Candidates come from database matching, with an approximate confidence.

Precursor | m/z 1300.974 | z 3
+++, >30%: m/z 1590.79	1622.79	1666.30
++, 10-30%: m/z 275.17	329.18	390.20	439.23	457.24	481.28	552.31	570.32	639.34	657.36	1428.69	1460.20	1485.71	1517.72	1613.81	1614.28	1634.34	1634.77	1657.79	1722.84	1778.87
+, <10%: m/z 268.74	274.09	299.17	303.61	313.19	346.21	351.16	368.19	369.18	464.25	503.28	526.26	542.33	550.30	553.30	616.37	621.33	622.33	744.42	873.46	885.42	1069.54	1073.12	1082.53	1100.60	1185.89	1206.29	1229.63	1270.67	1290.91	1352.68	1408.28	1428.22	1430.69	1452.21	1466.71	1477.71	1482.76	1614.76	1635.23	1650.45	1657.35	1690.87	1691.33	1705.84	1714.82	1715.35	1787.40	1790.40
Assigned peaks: 275.17 y2 +QK, 390.20 y3 +D, 503.28 y4 +I, 616.37 y5 +L, 744.42 y6 +Q, 873.46 y7 +E, 1100.60 y9 +NL, 1229.63 y10 +E, 1460.20 y25^2, 1517.72 y26^2 +D, 1622.79 y28^2 +PL, 1666.30 y29^2 +S, 1722.84 y30^2 +L, 329.18 b4, 457.24 b5 +Q, 570.32 b6 +L, 657.36 b7 +S, 1069.54 b11, 1485.71 y26-CH4SO^2, 1590.79 y28-CH4SO^2, 1613.81 y28-H2O^2, 1614.28 y28-NH3^2, 1657.79 y29-NH3^2, 439.23 b5-H2O, 552.31 b6-H2O, 553.30 b6-NH3, 639.34 b7-H2O, 1634.77 b30-NH3^2, 1691.33 b31-NH3^2, 299.17 int. VAQ, 313.19 int. AQL
Best match: ASVAQLSPLDSETLENEANNIKM[Oxidation]EAENLEQLIDQK
Certainty: 0.90
Modifications: oxidation on M23
Formula: C163H270N44O64S
Intensity explained: 71%
Backbone bonds with an ion: 15 of 34
Precursor neutral mass: 3899.900 Da

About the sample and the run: This one is from Homo sapiens. The sample: material: lung tissue; clinical group: adjacent non-malignant lung tissue; method: nanoLC-MS/MS, Q Exactive Plus, data-dependent, label-free. Peptides were fragmented with HCD.